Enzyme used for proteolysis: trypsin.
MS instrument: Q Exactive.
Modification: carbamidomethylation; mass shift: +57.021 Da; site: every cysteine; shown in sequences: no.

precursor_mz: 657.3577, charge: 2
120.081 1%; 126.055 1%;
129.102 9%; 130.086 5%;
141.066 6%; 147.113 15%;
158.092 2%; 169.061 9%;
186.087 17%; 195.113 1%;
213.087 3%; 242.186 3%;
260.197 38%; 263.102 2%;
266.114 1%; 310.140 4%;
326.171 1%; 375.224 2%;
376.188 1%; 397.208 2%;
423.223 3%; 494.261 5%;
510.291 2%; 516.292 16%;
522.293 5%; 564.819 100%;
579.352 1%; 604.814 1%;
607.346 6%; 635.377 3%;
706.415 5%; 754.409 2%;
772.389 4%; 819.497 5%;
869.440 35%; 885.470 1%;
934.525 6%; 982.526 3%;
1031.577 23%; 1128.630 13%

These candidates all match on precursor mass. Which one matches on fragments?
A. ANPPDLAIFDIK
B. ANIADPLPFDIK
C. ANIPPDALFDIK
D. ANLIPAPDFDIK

Option A.

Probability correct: 99%
Identified fragments: 120.081 imm(F), 129.102 y1-H2O+, 130.086 y1-NH3+, 147.113 y1+, 158.092 a2+, 169.061 b2-NH3+, 186.087 b2+, 195.113 int PP, 213.087 int PD, 242.186 y2-H2O+, 260.197 y2+, 263.102 int FD, 266.114 b3-NH3+, 310.140 int PPD, 326.171 int PDL, 375.224 y3+, 376.188 int IFD, 397.208 int PDLA, 423.223 int PPDL, 494.261 int PPDLA, 510.291 int PDLAI, 516.292 y9++, 522.293 y4+, 564.819 y10++, 607.346 int PPDLAI, 635.377 y5+, 706.415 y6+, 819.497 y7+, 934.525 y8+, 1031.577 y9+, 1128.630 y10+